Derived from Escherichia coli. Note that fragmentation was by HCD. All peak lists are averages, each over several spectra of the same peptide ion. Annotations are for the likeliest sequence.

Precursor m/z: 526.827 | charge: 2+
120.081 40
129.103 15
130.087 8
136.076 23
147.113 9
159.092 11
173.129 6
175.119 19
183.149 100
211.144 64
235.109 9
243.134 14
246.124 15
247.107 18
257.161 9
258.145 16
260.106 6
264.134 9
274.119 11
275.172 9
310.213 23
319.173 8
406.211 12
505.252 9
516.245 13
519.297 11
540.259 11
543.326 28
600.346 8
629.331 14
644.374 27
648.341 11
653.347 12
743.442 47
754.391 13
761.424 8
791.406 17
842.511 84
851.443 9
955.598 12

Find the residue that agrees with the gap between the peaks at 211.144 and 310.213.
Measured gap 99.069 versus residue mass 99.068: a match to valine (V).

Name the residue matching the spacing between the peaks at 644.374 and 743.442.
Observed 99.068, residue mass 99.068, matched to valine (V).

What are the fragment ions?
ion	m/z
y1	175.119
a2	183.149
b2	211.144
b3	310.213
y5	543.326
y6	644.374
y7	743.442
y8	842.511
y9	955.598

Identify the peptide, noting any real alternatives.
PIVVTPLGTR (99%)

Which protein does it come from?
Arsenate reductase (arsC, P0AB96), residues 95 to 104.